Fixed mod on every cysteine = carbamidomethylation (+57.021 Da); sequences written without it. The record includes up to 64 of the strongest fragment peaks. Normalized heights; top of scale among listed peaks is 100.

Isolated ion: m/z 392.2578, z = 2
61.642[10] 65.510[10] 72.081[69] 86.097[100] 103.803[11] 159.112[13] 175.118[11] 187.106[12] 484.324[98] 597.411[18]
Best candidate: VSLPVLR (98%)
Modifications: none | Precursor mass error: -0.5 ppm | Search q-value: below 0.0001 | Precursor neutral mass: 782.501 Da | Order not fixed by the main ion series: V1-S2, P4-L6
Ion assignments: 86.097 -> immonium L/I, 484.324 -> y4, 72.081 -> immonium V, 597.411 -> y5, 159.112 -> a2, 187.106 -> b2, 175.118 -> y1

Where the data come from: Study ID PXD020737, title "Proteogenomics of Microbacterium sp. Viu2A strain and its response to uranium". The biological material was derived from Microbacterium sp. Conditions of this sample: strain: Viu2A. Enzyme used for proteolysis: trypsin. Instrument = Q Exactive HF.